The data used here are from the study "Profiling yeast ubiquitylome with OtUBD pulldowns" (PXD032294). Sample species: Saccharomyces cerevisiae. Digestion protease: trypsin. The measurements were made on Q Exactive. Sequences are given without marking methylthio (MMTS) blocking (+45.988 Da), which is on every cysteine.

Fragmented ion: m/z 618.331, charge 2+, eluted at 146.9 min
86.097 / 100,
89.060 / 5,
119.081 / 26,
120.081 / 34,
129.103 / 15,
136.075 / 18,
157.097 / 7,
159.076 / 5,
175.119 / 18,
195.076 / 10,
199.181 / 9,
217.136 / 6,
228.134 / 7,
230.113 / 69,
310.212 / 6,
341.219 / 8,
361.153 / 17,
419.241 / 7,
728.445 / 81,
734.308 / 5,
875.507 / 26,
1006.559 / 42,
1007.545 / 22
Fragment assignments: y1 175.119, y3 419.241, y6 728.445, y7 875.507, y8 1006.559, b2 230.113, b3 361.153, int. PLV 310.212, immonium L/I 86.097, immonium F 120.081
Putative peptide: TQMFPLVFPR
Chance of being right: 0.99
Lower-ranked matches: none found
Calculated monoisotopic mass: 1234.6533 Da; Backbone bonds with an ion: 5 of 9; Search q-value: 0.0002; From protein: Low affinity vacuolar monovalent cation/H(+) antiporter (VNX1, P42839); Residues: 850-859; Species: Saccharomyces cerevisiae; Measured neutral mass: 1234.647 Da